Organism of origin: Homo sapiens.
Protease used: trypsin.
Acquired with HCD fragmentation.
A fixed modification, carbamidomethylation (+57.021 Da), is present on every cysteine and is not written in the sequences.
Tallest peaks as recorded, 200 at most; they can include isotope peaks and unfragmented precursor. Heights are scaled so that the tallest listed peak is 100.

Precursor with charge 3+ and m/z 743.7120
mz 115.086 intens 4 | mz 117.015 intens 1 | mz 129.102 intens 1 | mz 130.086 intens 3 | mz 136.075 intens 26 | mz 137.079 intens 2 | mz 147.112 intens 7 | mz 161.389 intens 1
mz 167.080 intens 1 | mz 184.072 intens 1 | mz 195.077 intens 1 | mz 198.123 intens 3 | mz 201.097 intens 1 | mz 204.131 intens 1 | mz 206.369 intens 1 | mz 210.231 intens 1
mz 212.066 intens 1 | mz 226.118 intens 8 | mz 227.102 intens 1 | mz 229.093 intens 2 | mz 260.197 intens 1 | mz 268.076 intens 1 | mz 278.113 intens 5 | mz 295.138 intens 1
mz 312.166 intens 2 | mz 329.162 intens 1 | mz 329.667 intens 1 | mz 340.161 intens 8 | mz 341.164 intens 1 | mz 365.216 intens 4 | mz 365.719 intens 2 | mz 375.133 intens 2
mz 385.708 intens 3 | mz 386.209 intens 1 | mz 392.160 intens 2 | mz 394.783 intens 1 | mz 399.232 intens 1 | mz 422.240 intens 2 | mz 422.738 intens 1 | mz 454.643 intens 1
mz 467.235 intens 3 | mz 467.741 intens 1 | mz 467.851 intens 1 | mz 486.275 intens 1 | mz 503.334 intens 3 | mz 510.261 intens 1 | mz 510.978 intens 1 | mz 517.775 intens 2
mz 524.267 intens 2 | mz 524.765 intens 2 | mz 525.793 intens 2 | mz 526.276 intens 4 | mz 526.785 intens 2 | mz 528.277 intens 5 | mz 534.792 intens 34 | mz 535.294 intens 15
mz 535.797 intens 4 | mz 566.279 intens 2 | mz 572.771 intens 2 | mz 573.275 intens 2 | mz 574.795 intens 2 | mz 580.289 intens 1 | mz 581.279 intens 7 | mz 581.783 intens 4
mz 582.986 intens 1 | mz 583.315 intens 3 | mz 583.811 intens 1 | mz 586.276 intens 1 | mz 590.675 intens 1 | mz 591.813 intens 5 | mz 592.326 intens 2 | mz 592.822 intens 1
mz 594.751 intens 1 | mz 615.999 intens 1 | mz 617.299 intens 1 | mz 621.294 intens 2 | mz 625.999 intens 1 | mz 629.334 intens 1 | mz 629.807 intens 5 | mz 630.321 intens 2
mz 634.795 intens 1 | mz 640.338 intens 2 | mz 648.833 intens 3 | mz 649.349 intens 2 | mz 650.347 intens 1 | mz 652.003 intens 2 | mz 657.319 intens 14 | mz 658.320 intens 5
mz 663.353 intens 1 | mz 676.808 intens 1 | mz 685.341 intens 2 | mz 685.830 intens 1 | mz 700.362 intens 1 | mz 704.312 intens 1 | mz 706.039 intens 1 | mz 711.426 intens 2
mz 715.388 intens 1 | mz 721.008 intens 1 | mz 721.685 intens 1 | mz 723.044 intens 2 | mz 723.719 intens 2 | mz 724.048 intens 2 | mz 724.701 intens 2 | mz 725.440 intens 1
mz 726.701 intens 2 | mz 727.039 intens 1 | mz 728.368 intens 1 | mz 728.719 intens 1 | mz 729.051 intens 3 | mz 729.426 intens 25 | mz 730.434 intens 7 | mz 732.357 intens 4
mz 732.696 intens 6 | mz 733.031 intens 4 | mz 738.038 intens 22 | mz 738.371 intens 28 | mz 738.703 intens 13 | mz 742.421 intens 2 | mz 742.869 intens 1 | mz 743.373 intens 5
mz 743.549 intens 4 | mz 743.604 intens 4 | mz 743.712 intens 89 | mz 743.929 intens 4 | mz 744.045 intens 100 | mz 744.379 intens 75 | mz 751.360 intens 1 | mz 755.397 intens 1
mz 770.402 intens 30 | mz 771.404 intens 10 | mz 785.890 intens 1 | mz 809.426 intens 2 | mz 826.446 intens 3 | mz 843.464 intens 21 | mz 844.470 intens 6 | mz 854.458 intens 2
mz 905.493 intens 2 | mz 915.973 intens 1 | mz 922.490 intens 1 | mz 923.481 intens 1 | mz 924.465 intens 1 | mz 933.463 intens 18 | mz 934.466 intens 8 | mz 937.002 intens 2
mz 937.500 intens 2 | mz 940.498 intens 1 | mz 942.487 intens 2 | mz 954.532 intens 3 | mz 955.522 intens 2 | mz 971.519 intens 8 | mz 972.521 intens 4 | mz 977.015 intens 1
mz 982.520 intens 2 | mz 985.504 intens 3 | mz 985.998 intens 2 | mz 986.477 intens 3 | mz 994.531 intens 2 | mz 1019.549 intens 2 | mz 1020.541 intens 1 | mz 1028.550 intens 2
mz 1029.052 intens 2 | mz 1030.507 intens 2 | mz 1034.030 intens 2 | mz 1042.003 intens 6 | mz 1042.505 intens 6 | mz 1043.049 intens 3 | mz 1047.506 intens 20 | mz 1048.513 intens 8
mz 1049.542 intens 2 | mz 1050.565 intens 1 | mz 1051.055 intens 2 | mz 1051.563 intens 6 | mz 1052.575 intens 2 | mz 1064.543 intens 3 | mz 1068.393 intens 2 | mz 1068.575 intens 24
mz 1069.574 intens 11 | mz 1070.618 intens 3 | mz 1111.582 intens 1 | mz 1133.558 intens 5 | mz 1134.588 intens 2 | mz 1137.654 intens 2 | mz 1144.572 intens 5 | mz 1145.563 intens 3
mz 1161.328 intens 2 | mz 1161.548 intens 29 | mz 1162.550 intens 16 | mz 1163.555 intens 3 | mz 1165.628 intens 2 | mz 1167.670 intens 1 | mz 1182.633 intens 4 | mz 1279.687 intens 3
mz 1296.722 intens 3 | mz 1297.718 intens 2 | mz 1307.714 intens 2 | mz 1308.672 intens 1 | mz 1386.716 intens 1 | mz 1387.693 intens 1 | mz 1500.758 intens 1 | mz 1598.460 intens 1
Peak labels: 147.112: y1, 260.197: y2, 503.334: y4, 729.426: y6, 365.216: y6^2+, 843.464: y7, 422.240: y7^2+, 971.519: y8, 1068.575: y9, 534.792: y9^2+, 1182.633: y10, 591.813: y10^2+, 648.833: y11^2+, 399.232: b3, 528.277: b4, 657.319: b5, 329.162: b5^2+, 770.402: b6, 385.708: b6^2+, 933.463: b7, 467.235: b7^2+, 1047.506: b8, 1161.548: b9, 581.279: b9^2+, 629.807: b10^2+, 1042.003: b17^2+, 129.102: y1-18, 130.086: y1-17, 826.446: y7-17, 1050.565: y9-18, 1051.563: y9-17, 525.793: y9-18^2+, 526.276: y9-17^2+, 510.261: b4-18, 572.771: b9-17^2+, 621.294: b10-17^2+, 1133.558: a9, 738.038: precursor-17^3+, 743.712: precursor^3+, 198.123: internal-PQ-28, 201.097: internal-NN-28, 226.118: internal-PQ, 227.102: internal-PE, 229.093: internal-NN, 278.113: internal-YN, 340.161: internal-NPQ, 583.315: internal-PERSL, 136.075: imm Y, 137.079: imm Y iso1, 341.164: internal-NPQ iso1, 365.719: y6^2+ iso1, 386.209: b6^2+ iso1, 422.738: y7^2+ iso1, 467.741: b7^2+ iso1, 535.294: y9^2+ iso1, 535.797: y9^2+ iso2, 573.275: b9-17^2+ iso1, 581.783: b9^2+ iso1, 658.320: b5 iso1, 730.434: y6 iso1, 738.371: precursor-17^3+ iso1, 738.703: precursor-17^3+ iso2, 744.045: precursor^3+ iso1, 744.379: precursor^3+ iso2, 771.404: b6 iso1, 844.470: y7 iso1, 934.466: b7 iso1, 972.521: y8 iso1, 1042.505: b17^2+ iso1, 1048.513: b8 iso1, 1052.575: y9-17 iso1, 1069.574: y9 iso1, 1162.550: b9 iso1, 1163.555: b9 iso2
Sequence: REIEELYNNPQNPERSLK
Reliability: 99%
Mods: none | Molecular formula: C95H153N29O33 | Error: -2.0 ppm | Protein match: Maltase-glucoamylase (MGAM, O43451) | Organism: Homo sapiens | Neutral mass: 2228.114 Da | Order taken from the database: R1-I3, P13-E14, R15-S16